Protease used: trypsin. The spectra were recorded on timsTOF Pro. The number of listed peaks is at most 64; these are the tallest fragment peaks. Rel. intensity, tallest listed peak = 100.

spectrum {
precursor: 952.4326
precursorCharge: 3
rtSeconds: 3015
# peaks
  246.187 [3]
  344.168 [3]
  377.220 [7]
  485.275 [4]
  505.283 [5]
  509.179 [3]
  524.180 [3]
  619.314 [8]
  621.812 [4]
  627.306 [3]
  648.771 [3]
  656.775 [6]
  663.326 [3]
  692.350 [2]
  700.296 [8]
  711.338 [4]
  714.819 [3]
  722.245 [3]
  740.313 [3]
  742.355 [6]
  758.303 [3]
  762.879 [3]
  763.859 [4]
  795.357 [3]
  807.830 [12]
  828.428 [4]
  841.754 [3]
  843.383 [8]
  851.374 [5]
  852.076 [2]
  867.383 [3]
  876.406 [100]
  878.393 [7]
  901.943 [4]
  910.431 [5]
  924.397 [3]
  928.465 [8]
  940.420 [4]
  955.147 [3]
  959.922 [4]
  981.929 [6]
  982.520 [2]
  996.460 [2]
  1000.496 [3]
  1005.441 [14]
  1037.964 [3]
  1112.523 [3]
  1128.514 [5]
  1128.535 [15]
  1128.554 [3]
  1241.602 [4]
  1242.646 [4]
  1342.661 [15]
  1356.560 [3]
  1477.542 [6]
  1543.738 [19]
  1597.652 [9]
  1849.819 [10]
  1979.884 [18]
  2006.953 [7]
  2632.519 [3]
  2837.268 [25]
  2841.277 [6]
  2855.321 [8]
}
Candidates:
  AYHEQLSVSEITNAC[Carbamidomethyl]FEPC[Carbamidomethyl]NQMVK, probability 90%
Modifications: carbamidomethylation on C15 and carbamidomethylation on C19 | Molecular formula: C121H187N33O41S3 | Calculated mass: 2854.2724 Da | Mass error: +1.2 ppm | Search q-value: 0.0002 | Precursor neutral mass: 2854.276 Da | Order taken from the database: A1-L6, S7-V8, S9-A14, C15-F16, P18-C19, M22-K24
Matched peaks:
- a3, 344.17
- y3, 377.22
- y4, 505.28
- y5, 619.31
- y10^2, 656.78
- y12-H2O^2, 740.31
- b6, 742.36
- b14-NH3^2, 763.86
- b15-H2O^2, 843.38
- y7, 876.41
- b8-H2O, 910.43
- b8, 928.47
- b17-NH3^2, 981.93
- y8, 1005.44
- b14, 1543.74
- b17, 1979.88